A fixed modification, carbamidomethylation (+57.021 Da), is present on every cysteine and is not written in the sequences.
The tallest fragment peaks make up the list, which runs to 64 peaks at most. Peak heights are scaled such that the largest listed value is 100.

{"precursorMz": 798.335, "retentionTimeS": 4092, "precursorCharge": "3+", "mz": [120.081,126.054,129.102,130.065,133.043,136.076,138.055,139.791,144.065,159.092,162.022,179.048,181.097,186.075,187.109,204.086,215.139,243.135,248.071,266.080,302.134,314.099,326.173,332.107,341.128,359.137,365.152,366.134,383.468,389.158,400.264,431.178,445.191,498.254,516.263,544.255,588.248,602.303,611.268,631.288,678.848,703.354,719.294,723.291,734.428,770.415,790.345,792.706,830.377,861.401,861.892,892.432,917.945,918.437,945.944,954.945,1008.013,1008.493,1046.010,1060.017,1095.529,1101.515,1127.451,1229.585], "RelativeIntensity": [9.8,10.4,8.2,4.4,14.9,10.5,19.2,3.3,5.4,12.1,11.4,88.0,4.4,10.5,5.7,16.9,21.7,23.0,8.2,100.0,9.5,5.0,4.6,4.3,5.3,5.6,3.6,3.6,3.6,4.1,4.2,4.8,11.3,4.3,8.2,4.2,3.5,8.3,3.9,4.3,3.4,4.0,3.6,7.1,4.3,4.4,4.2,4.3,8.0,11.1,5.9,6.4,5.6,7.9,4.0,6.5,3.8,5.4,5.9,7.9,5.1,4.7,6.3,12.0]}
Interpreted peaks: [(179.048, "y1"), (266.080, "y2"), (365.152, "y3"), (723.291, "y6"), (243.135, "b2"), (445.191, "b4"), (544.255, "b5"), (631.288, "b6"), (830.377, "b8"), (248.071, "y2-H2O"), (215.139, "a2"), (516.263, "a5"), (187.109, "int(VS)"), (302.134, "int(SDV)"), (314.099, "int(ESD-H2O)"), (332.107, "int(ESD)"), (341.128, "int(TPC-H2O)"), (359.137, "int(TPC)"), (431.178, "int(ESDV)"), (133.043, "Imm-C(cam)"), (136.076, "Imm-Y")]
Putative peptide: LESDVSAQMEYCRTPCTVSC
Assignment confidence: fairly high, 90%
Formula: C95H153N27O37S4
Calculated monoisotopic mass: 2391.9804 Da
Backbone bonds with an ion: 9 of 19
Source protein: Fibrinogen beta chain (FGB, P02675)
Protein positions: 212-231
Species: Homo sapiens
Peptide ends: one end was not made by the enzyme

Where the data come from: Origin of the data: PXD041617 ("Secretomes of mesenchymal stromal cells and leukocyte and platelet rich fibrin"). The sample analysed here came from Homo sapiens. Conditions of this sample: material: L-PRF conditioned medium; extract: conditioned medium, 3 kDa ultrafiltration. Enzyme used for proteolysis: trypsin. The fragmentation method was HCD, and the measurements were made on LTQ Orbitrap Elite.